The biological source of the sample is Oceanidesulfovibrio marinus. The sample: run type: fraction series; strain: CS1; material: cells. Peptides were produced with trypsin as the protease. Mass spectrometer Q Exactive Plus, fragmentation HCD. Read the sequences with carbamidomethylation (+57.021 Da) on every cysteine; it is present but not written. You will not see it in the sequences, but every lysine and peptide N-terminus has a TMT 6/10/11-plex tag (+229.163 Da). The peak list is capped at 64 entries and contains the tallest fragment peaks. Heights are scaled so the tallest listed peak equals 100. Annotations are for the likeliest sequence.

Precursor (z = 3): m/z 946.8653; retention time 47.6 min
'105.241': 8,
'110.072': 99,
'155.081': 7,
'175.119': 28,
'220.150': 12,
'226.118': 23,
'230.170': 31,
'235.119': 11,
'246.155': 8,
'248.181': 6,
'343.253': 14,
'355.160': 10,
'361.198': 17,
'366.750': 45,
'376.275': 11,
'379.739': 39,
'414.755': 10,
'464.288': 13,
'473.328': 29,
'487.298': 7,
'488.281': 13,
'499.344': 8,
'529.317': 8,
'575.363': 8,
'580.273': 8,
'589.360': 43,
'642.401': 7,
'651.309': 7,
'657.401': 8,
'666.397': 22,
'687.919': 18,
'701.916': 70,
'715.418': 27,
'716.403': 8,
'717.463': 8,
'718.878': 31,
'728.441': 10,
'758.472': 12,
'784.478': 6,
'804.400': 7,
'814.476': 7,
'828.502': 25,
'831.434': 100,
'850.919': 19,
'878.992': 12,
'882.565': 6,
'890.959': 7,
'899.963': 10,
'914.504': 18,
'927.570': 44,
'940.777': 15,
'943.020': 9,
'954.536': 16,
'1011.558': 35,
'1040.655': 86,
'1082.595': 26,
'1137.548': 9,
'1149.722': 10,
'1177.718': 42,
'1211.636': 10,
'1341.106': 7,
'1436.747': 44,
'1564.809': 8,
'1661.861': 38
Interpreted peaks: 175.119 (y1), 246.155 (y2), 487.298 (y5), 657.401 (y7), 728.441 (y8), 954.536 (y10), 1011.558 (y11), 1082.595 (y12), 1211.636 (y13), 1436.747 (y15), 718.878 (y15++), 1564.809 (y17), 1661.861 (y18), 831.434 (y18++), 899.963 (y19++), 343.253 (b1), 499.344 (b3), 715.418 (b5), 828.502 (b6), 927.570 (b7), 1040.655 (b8), 1177.718 (b9), 589.360 (b9++), 666.397 (b11++), 701.916 (b12++), 814.476 (b14++), 878.992 (b15++), 914.504 (b16++), 943.020 (b17++), 890.959 (y19-H2O++), 1149.722 (a9), 155.081 (int PG), 226.118 (int PQ), 235.119 (int HP), 355.160 (int PQE), 580.273 (int PGAPQE), 110.072 (H immonium), 230.170 (cleaved tag)
Leading candidate: LGVTDIVLHPGAPQEAGPEAGIAAVAR, 99%
Modified residues: only the fixed ones; Elemental formula: C123[13C]4H209N34[15N]O38; Calculated monoisotopic mass: 2837.5602 Da; Precursor mass error: +4.9 ppm; Explained intensity: 74%; Bond coverage: 19 of 26; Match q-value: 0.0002; Protein match: Probable endonuclease 4 (nfo, A0ABX6NF91); Stretches of unproven order: G2-V3, T4-D5, P13-Q14, P18-E19, G21-I22, A23-V25